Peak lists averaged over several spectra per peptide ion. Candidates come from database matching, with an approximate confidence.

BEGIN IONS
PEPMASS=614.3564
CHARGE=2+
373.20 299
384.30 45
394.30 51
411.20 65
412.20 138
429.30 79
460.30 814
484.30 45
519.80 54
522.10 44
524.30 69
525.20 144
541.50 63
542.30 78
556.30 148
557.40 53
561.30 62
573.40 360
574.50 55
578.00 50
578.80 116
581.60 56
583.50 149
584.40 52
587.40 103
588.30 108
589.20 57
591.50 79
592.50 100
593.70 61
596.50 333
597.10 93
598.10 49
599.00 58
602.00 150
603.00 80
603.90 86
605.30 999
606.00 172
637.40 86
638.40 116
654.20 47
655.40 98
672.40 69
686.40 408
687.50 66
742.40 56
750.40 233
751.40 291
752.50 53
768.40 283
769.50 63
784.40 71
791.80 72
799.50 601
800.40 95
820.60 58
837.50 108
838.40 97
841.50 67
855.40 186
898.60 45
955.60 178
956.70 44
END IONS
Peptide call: NGTGVIIISPTR
P(correct): 0.99
Molecular formula: C53H94N16O17 | Calculated monoisotopic mass: 1226.6983 Da | Bonds covered: 7 of 11 | From protein: ATP-dependent RNA helicase has1 (has1, Q09916) | Position in protein: 160-171 | Organism: Schizosaccharomyces pombe | Order not shown by the fragments: N1-T3, P10-R12
Interpreted peaks: precursor-H2O++ = 605.30 | y4+ = 460.30 | y7+ = 799.50 | y6+ = 686.40 | y5+ = 573.40 | y3+ = 373.20 | b8-NH3+ = 751.40 | b8+ = 768.40 | b8-H2O+ = 750.40 | b9+ = 855.40 | y9+ = 955.60 | y5-NH3+ = 556.30 | b6-NH3+ = 525.20 | b5-NH3+ = 412.20 | b7-NH3+ = 638.40 | b9-H2O+ = 837.50 | b7+ = 655.40 | y7+ iso1 = 800.40 | b7-H2O+ = 637.40 | b5+ = 429.30 | b6+ = 542.30 | b6-H2O+ = 524.30 | y6+ iso1 = 687.50 | b5-H2O+ = 411.20 | b8+ iso1 = 769.50 | y5+ iso1 = 574.50 | b8-NH3+ iso1 = 752.50 | y8+ = 898.60 | y9+ iso1 = 956.70

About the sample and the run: The sample was prepared from Schizosaccharomyces pombe. Fragmentation = CID. The fragment scans are low resolution (about ±0.5 m/z).